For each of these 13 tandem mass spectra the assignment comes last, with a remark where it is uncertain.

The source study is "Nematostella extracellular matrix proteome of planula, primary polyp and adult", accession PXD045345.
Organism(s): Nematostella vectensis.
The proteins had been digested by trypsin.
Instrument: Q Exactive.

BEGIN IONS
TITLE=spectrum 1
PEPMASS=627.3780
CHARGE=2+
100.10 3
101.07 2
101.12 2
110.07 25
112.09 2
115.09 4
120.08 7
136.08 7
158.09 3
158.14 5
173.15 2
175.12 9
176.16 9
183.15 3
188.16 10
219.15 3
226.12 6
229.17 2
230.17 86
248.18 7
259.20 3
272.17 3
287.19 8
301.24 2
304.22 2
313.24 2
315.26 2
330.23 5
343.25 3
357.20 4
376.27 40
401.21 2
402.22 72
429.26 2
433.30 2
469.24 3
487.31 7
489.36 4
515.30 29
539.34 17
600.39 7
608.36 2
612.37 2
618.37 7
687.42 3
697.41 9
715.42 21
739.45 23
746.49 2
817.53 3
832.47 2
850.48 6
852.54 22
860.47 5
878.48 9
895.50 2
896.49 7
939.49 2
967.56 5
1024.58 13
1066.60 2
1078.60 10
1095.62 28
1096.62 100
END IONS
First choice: (tmt)-GDILSYK(tmt)
Match confidence: moderate
Interpreted peaks: 136.08 is imm Y | 230.17 is cleaved tag | 259.20 is a1+ | 287.19 is b1+ | 376.27 is y1+ | 402.22 is b2+ | 487.31 is a3+ | 515.30 is b3+ | 539.34 is y2+ | 608.36 is y3-H2O+ | 618.37 is precursor-H2O++ | 687.42 is a5+ | 697.41 is b5-H2O+ | 715.42 is b5+ | 739.45 is y4+ | 850.48 is a6+ | 852.54 is y5+ | 860.47 is b6-H2O+ | 878.48 is b6+ | 967.56 is y6+

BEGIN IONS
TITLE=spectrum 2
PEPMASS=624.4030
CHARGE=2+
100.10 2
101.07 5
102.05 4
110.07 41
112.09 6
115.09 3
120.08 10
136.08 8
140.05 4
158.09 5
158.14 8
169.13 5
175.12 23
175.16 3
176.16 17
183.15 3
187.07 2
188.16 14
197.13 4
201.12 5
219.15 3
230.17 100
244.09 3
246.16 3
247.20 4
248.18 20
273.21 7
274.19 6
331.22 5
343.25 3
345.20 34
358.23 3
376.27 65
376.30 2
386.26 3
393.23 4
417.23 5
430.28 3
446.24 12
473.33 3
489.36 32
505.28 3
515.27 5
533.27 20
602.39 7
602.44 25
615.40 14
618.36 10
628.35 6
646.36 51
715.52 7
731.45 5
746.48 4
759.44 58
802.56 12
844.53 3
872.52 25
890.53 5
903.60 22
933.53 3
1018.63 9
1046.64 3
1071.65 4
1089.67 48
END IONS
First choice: (tmt)-DTSLLIK(tmt)
Match confidence: strong
Explained intensity: 61%
Backbone bonds with an ion: 6 of 6
Interpreted peaks: 201.12 is int. SL | 230.17 is cleaved tag | 345.20 is b1+ | 376.27 is y1+ | 446.24 is b2+ | 489.36 is y2+ | 505.28 is a3+ | 515.27 is b3-H2O+ | 533.27 is b3+ | 602.44 is y3+ | 615.40 is precursor-H2O++ | 618.36 is a4+ | 628.35 is b4-H2O+ | 646.36 is b4+ | 715.52 is y4+ | 731.45 is a5+ | 759.44 is b5+ | 802.56 is y5+ | 844.53 is a6+ | 872.52 is b6+ | 903.60 is y6+

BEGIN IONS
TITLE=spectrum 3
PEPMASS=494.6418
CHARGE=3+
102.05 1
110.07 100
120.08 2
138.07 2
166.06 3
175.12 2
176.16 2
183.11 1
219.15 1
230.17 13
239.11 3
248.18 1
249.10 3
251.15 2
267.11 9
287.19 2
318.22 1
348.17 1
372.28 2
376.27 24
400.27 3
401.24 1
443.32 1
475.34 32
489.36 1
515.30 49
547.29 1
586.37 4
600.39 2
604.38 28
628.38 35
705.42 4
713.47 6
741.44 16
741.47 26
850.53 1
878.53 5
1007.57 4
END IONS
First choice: (tmt)-GIDLLHEVK(tmt)
Match confidence: very strong
Explained intensity: 94%
Backbone bonds with an ion: 8 of 8
Interpreted peaks: 102.05 is imm E | 110.07 is imm H | 230.17 is cleaved tag | 239.11 is int. HE-CO | 249.10 is int. HE-H2O | 251.15 is int. LH | 267.11 is int. HE | 287.19 is b1+ | 372.28 is a2+ | 376.27 is y1+ | 400.27 is b2+ | 475.34 is y2+ | 515.30 is b3+ | 586.37 is y3-H2O+ | 600.39 is a4+ | 604.38 is y3+ | 628.38 is b4+ | 713.47 is a5+ | 741.44 is y4+ | 741.47 is b5+ | 850.53 is a6+ | 878.53 is b6+ | 1007.57 is b7+

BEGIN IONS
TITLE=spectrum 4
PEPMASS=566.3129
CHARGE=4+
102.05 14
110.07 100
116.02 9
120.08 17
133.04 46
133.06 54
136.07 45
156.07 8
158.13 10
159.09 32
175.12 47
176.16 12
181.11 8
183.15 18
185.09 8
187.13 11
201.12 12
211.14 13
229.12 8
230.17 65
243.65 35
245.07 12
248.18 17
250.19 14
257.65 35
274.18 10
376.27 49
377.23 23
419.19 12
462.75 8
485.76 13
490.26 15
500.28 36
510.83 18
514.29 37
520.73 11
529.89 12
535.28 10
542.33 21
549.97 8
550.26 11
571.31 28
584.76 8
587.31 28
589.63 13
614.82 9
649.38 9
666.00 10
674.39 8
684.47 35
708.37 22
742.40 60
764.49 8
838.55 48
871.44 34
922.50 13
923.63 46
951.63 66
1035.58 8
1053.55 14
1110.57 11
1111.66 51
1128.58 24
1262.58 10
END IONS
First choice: (tmt)-FHLDEVTGVITIHAPLDR
Match confidence: very strong
Explained intensity: 40%
Backbone bonds with an ion: 12 of 17
Interpreted peaks: 102.05 is imm E | 110.07 is imm H | 120.08 is imm F | 175.12 is y1+ | 230.17 is cleaved tag | 257.65 is b2++ | 377.23 is b1+ | 485.76 is b6++ | 500.28 is y4+ | 514.29 is b2+ | 571.31 is y5+ | 708.37 is y6+ | 742.40 is b4+ | 871.44 is b5+ | 922.50 is y8+ | 1035.58 is y9+ | 1053.55 is b7-H2O+ | 1110.57 is b8-H2O+ | 1128.58 is b8+

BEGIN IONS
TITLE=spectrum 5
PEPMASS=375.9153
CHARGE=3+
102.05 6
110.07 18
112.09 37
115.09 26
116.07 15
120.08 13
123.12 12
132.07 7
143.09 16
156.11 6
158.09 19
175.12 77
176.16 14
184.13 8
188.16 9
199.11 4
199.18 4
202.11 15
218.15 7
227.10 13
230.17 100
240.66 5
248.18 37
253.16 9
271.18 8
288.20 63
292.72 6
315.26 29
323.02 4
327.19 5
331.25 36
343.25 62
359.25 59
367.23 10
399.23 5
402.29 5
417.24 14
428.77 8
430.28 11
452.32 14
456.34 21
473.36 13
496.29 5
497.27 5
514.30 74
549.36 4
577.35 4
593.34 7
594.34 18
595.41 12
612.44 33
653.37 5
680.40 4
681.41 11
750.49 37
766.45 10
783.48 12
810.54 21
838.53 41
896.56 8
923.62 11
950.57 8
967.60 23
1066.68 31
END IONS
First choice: (tmt)-ILRPELR
Match confidence: very strong
Explained intensity: 55%
Backbone bonds with an ion: 6 of 6
Interpreted peaks: 102.05 is imm E | 112.09 is imm R-NH3 | 158.09 is y1-NH3+ | 175.12 is y1+ | 199.11 is int. PE-CO | 227.10 is int. PE | 230.17 is cleaved tag | 271.18 is y2-NH3+ | 288.20 is y2+ | 315.26 is a1+ | 327.19 is y5-NH3++ | 343.25 is b1+ | 399.23 is y3-H2O+ | 417.24 is y3+ | 456.34 is b2+ | 496.29 is y4-H2O+ | 497.27 is y4-NH3+ | 514.30 is y4+ | 595.41 is b3-NH3+ | 612.44 is b3+ | 653.37 is y5-NH3+ | 766.45 is y6-NH3+ | 783.48 is y6+ | 810.54 is a5+ | 838.53 is b5+

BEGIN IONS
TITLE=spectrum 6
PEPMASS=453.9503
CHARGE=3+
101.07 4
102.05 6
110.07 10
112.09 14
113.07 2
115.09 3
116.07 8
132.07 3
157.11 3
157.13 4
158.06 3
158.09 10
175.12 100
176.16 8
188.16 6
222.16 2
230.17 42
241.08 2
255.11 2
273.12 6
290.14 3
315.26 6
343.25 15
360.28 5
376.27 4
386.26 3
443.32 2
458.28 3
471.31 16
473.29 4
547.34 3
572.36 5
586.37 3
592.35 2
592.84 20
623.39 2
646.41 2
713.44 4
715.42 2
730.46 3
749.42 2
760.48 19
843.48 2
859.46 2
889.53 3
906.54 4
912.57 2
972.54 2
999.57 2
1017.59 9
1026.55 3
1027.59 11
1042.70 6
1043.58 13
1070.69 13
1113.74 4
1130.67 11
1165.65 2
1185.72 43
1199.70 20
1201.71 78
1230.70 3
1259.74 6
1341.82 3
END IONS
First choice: (tmt)-LQELK(tmt)DR
Match confidence: strong
Explained intensity: 56%
Backbone bonds with an ion: 6 of 6
Interpreted peaks: 101.07 is imm Q | 102.05 is imm E | 112.09 is imm R-NH3 | 157.11 is y1-H2O+ | 158.09 is y1-NH3+ | 175.12 is y1+ | 230.17 is cleaved tag | 273.12 is y2-NH3+ | 290.14 is y2+ | 315.26 is a1+ | 343.25 is b1+ | 443.32 is a2+ | 471.31 is b2+ | 473.29 is int. K(tmt)D | 572.36 is a3+ | 586.37 is int. LK(tmt)D | 713.44 is b4+ | 715.42 is int. ELK(tmt)D | 760.48 is y4+ | 889.53 is y5+ | 999.57 is y6-H2O+ | 1017.59 is y6+ | 1042.70 is a5+ | 1070.69 is b5+ | 1185.72 is b6+

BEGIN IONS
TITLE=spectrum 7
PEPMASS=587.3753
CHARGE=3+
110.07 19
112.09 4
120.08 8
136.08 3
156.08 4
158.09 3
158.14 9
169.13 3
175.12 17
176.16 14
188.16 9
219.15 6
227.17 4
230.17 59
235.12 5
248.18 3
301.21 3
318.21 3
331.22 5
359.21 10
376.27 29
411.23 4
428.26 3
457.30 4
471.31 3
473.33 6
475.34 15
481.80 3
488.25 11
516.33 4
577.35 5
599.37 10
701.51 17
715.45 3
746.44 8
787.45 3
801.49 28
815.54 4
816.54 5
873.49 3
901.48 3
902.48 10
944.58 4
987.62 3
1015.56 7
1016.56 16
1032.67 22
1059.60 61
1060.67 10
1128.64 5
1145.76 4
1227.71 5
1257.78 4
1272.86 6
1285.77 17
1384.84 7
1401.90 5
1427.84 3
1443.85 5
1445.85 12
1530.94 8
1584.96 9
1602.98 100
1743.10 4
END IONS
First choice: (tmt)-EEVK(tmt)DILVK(tmt)
Match confidence: moderate
Interpreted peaks: 230.17 is cleaved tag | 331.22 is a1+ | 359.21 is b1+ | 376.27 is y1+ | 475.34 is y2+ | 488.25 is b2+ | 701.51 is y4+ | 944.58 is b4+ | 1059.60 is b5+ | 1257.78 is a7+ | 1272.86 is y7+ | 1285.77 is b7+ | 1384.84 is b8+ | 1401.90 is y8+

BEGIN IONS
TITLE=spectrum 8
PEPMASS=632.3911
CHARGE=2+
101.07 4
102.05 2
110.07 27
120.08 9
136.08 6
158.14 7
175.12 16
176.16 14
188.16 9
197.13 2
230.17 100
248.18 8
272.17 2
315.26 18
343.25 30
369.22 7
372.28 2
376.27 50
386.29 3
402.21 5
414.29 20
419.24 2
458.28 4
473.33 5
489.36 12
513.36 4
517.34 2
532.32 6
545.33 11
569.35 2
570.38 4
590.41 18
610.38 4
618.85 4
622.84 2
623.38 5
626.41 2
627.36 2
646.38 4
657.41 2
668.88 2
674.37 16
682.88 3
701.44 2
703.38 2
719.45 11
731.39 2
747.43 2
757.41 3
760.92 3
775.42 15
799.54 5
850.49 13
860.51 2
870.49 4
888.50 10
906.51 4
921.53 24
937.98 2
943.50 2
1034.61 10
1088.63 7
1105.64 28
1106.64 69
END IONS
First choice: unidentified

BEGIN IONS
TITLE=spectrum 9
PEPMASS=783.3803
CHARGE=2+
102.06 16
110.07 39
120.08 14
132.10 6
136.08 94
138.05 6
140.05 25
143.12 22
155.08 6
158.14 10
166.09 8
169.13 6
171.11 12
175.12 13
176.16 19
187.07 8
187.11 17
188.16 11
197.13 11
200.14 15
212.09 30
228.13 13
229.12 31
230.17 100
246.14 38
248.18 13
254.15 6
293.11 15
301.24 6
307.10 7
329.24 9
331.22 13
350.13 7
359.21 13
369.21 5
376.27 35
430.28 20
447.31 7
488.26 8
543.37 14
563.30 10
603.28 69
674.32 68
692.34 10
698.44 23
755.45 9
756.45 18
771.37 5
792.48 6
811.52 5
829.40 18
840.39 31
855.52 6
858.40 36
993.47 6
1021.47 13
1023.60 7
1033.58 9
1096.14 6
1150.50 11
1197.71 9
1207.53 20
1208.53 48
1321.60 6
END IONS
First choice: (tmt)-EEDAPSYEGINI
Match confidence: very strong
Explained intensity: 50%
Backbone bonds with an ion: 11 of 11
Interpreted peaks: 102.06 is imm E | 132.10 is y1+ | 136.08 is imm Y | 228.13 is y2-H2O+ | 229.12 is y2-NH3+ | 230.17 is cleaved tag | 246.14 is y2+ | 331.22 is a1+ | 350.13 is int. YEG | 359.21 is b1+ | 488.26 is b2+ | 603.28 is b3+ | 674.32 is b4+ | 771.37 is b5+ | 840.39 is b6-H2O+ | 858.40 is b6+ | 993.47 is a7+ | 1021.47 is b7+ | 1150.50 is b8+ | 1207.53 is b9+

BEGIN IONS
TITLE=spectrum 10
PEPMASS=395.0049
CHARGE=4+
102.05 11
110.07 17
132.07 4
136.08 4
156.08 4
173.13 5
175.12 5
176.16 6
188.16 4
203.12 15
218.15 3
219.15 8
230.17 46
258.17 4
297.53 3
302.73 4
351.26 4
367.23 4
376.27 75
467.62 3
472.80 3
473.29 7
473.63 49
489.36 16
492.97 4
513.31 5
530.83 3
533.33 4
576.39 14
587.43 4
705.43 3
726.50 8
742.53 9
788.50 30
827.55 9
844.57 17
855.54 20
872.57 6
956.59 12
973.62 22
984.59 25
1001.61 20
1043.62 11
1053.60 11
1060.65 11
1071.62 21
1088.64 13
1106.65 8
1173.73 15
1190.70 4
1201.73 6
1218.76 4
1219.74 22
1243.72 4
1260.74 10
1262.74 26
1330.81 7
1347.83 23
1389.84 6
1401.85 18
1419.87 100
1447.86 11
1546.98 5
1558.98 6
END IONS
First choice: (tmt)-K(tmt)REESLK(tmt)
Match confidence: strong
Explained intensity: 41%
Backbone bonds with an ion: 5 of 6
Interpreted peaks: 102.05 is imm E | 230.17 is cleaved tag | 376.27 is y1+ | 489.36 is y2+ | 576.39 is y3+ | 587.43 is b1+ | 705.43 is y4+ | 726.50 is b2-NH3+ | 844.57 is a3+ | 855.54 is b3-NH3+ | 872.57 is b3+ | 973.62 is a4+ | 984.59 is b4-NH3+ | 1001.61 is b4+ | 1060.65 is a5+ | 1071.62 is b5-NH3+ | 1088.64 is b5+ | 1173.73 is a6+ | 1201.73 is b6+

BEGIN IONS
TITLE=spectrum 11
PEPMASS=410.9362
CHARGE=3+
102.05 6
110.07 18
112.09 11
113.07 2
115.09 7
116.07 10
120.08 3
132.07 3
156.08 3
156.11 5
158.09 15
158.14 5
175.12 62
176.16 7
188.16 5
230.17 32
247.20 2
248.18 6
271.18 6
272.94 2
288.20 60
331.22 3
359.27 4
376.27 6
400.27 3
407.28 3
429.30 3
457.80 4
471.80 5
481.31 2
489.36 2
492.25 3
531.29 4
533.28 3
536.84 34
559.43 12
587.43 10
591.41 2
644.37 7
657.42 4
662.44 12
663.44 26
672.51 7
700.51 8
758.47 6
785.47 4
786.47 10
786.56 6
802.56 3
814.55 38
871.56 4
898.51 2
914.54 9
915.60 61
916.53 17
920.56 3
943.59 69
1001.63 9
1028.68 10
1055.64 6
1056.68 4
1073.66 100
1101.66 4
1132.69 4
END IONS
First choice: unidentified

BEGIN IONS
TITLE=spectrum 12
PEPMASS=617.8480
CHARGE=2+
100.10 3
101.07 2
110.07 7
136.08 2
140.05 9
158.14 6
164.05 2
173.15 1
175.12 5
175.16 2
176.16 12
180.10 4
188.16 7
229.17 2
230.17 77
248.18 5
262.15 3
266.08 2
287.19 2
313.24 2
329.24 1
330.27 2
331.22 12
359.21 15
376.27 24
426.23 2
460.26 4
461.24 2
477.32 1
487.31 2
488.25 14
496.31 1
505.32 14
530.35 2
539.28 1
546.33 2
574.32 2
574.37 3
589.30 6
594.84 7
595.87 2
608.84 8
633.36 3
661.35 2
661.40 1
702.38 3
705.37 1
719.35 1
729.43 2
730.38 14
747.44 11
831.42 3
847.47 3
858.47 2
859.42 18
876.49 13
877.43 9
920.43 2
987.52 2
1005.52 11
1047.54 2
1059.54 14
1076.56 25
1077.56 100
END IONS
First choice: no confident match

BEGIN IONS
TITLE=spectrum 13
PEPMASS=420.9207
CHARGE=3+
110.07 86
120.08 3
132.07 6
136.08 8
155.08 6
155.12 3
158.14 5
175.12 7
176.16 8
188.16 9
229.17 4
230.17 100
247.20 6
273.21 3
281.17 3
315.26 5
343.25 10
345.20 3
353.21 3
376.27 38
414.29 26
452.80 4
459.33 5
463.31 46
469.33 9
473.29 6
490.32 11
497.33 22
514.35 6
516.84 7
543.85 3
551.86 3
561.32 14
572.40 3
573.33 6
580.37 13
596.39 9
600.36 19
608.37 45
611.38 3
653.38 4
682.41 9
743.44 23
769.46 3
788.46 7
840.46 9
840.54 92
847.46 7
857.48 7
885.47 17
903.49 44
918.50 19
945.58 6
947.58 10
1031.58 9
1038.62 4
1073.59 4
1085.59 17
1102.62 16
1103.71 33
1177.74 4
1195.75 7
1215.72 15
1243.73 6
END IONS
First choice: (tmt)-IQHYGGK(tmt)
Match confidence: very weak
Lower-ranked matches: (tmt)-LAM(ox)VHSK(tmt) via the M+1 peak, very weak
The fragments do not clearly separate these candidates.
Interpreted peaks, assuming the first: 110.07 is imm H | 136.08 is imm Y | 230.17 is cleaved tag | 315.26 is a1+ | 343.25 is b1+ | 376.27 is y1+ | 473.29 is y3-NH3+ | 490.32 is y3+ | 580.37 is a3+ | 608.37 is b3+ | 653.38 is y4+ | 857.48 is a6+ | 885.47 is b6+ | 918.50 is y6+